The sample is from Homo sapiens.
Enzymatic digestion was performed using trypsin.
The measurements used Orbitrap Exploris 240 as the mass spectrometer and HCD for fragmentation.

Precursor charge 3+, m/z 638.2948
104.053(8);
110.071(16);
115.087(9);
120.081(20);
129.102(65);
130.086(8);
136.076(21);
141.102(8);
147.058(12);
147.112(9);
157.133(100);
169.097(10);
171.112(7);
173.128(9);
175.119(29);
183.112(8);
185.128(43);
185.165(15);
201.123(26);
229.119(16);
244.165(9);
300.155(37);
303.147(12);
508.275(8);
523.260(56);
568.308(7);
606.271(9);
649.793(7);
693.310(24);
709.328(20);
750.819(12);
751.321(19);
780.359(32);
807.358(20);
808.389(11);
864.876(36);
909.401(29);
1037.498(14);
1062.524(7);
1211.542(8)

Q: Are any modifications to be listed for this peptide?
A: Yes. Modification list: propionamide on C8.

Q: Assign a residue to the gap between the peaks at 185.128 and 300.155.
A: The residue matching the gap of 115.027 is aspartate (D), residue mass 115.027.

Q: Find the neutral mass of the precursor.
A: Mass (neutral) 1911.863 Da, computed as (m/z − 1.00728) × 3.

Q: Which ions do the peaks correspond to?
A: 136.076 -> imm Y | 157.133 -> a2 | 175.119 -> y1 | 185.128 -> b2 | 201.123 -> int. LD-28 | 229.119 -> int. LD | 300.155 -> b3 | 303.147 -> int. C(pam)K | 523.260 -> y4 | 606.271 -> y10^2 | 649.793 -> y11^2 | 693.310 -> y12^2 | 709.328 -> y6 | 750.819 -> y13^2 | 751.321 -> y13^2 isotope | 780.359 -> y7 | 807.358 -> y14^2 | 864.876 -> y15^2 | 909.401 -> y8 | 1037.498 -> y9 | 1211.542 -> y10

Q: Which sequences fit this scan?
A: ALDLDSSC(pam)KEAADGYQR, probability 0.90

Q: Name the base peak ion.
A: m/z 157.133: a2, the first 2 residues (AL), charge 1+, minus CO.

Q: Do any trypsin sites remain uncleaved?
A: The peptide has 1, after K9.

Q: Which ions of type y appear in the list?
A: y1, y4, y6, y7, y8, y9, y10, y11, y12, y13, y14 and y15.